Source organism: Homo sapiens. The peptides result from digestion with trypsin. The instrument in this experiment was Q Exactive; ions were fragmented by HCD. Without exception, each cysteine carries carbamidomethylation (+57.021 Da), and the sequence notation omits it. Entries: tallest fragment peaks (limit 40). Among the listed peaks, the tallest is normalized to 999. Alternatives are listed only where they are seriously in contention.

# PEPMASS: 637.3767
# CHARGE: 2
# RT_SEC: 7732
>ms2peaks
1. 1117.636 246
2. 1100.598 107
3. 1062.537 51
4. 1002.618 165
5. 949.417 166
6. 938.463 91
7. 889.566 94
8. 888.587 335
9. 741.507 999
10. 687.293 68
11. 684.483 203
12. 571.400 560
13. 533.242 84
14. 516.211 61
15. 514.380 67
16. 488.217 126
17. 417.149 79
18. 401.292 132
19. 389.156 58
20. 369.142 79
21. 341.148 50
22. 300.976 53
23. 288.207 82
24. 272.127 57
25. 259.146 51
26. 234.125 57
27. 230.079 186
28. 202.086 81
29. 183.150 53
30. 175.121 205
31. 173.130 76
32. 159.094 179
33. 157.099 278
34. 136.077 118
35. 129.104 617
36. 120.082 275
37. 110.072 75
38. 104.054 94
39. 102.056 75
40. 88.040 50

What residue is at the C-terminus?
Arginine, R.

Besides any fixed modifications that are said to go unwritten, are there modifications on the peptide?
No modification to report.

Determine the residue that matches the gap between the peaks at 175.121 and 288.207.
Observed 113.086, residue mass 113.084, matched to leucine or isoleucine (L/I).

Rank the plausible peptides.
1) GVDNFGLGLLLR (0.99)

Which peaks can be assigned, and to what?
741.51,y7
129.10,a2
571.40,y5
888.59,y8
157.10,b2
120.08,imm. F
175.12,y1
684.48,y6
230.08,DN internal
1002.62,y9
401.29,y3
533.24,b5
288.21,y2
202.09,DN-CO internal
369.14,b4-NH3
514.38,y4
516.21,b5-NH3
272.13,b3
88.04,imm. D

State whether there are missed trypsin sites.
Count: 0.